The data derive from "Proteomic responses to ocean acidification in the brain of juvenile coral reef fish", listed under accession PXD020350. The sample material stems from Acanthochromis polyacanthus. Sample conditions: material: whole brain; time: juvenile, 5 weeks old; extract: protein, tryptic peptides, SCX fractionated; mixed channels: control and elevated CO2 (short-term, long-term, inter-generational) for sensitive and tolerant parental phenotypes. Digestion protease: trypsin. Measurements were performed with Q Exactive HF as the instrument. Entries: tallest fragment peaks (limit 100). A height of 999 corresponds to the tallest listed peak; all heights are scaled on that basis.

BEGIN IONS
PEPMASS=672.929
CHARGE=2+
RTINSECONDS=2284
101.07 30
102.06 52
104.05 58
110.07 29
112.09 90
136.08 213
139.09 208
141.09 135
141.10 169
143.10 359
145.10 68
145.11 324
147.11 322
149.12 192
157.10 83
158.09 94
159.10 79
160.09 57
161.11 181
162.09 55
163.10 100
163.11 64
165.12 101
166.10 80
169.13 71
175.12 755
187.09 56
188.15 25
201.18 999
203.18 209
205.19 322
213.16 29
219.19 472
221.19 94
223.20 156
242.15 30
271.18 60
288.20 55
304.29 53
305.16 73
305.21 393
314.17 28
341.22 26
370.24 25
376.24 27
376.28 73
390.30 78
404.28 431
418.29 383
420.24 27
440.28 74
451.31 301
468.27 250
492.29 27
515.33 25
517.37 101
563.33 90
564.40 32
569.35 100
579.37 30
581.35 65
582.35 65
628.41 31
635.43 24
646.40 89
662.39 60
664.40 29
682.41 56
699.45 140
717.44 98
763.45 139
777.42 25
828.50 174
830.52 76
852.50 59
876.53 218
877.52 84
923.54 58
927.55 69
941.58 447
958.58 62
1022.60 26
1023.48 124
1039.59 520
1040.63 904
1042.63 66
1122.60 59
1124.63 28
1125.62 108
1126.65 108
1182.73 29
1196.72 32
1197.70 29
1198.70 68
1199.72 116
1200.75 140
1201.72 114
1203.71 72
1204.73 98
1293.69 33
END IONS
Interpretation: (+304.21)-VLEALQVLR
Chance of being right: 0.99
Other candidates: n/a
Elemental formula: C54[13C]7H109N16[15N]O16; Explained intensity: 31%; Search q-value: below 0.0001; Observed mass: 1343.843 Da; Stretches of unproven order: none
Fragment matches: 101.07 Imm-Q, 102.06 Imm-E, 112.09 Imm-R-NH3, 158.09 y1-NH3, 175.12 y1, 271.18 y2-NH3, 288.20 y2, 305.21 tag ion, 314.17 internal-LEA, 341.22 internal-LQV, 370.24 y3-NH3, 376.28 a1, 404.28 b1, 515.33 y4, 517.37 b2, 628.41 y5, 646.40 b3, 699.45 y6, 717.44 b4, 828.50 y7, 830.52 b5, 941.58 y8, 958.58 b6, 1040.63 b7-NH3
Probable second peptide in the scan: (+304.21)-YLTVAAVFR/2 at m/z 672.40, with 492.29 y4, 563.33 y5, 662.39 y6, 682.41 b3, 763.45 y7, 876.53 y8